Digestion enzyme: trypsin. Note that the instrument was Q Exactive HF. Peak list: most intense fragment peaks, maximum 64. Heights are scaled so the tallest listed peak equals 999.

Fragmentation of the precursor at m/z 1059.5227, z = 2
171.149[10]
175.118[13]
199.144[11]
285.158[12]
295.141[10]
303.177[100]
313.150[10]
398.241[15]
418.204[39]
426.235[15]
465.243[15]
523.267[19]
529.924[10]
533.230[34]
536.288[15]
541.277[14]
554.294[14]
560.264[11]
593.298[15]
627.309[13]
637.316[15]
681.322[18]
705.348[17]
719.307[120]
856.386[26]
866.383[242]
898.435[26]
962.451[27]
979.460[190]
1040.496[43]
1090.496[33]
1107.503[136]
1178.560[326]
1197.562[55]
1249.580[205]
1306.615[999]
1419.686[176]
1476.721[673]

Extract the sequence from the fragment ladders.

The neutral mass calculated from the precursor m/z 1059.5227 and charge 2+ is 2117.031 Da.

The y series goes from the C-terminus, and its starting value is water plus a proton (19.018):
y1 175.118: +156.100 = R
y2 303.177: +128.059 = Q
y3 418.204: +115.027 = D
y4 533.230: +115.026 = D
y5 719.307: +186.077 = W
y6 866.383: +147.076 = F
y7 979.460: +113.077 = L/I
y8 1107.503: +128.043 = Q
y9 1178.560: +71.057 = A
y10 1249.580: +71.020 = A
y11 1306.615: +57.035 = G
y12 1419.686: +113.071 = L/I
y13 1476.721: +57.035 = G
Remainder from the last y ion to MH+: 641.32 = an unassigned stretch

b ions, from the N-terminus, starting at a proton (1.007):
b2 199.144: +198.137 = tentatively V + V
b 541.277: +342.133 = an unassigned stretch

Joining the ladders at b 541.277 and y 1476.721: 101.05 = T

Combined: <198.137><342.133>TGLGAAQLFWDDQR. These steps give only the mass of each gap. Mass does not tell L from I, so L stands for either.

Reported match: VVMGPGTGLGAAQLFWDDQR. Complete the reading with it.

VV accounts for the 198.137 gap (calc. 198.137).
MGPG accounts for the 342.133 gap (calc. 342.136).
Peptide mass: 2117.036 Da (calculated).

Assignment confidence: 99%
Fragment assignments:
ion	m/z
y1+ +R	175.118
y2+ +Q	303.177
y3+ +D	418.204
y4+ +D	533.230
y5+ +W	719.307
y6+ +F	866.383
y7+ +L	979.460
y8+ +Q	1107.503
y9+ +A	1178.560
y10+ +A	1249.580
y11+ +G	1306.615
y12+ +L	1419.686
y13+ +G	1476.721
b2+ +VV	199.144
b6+	541.277
y8-NH3+	1090.496
b6-H2O+	523.267
a2+	171.149
internal GPGT	313.150
internal PGTGL	426.235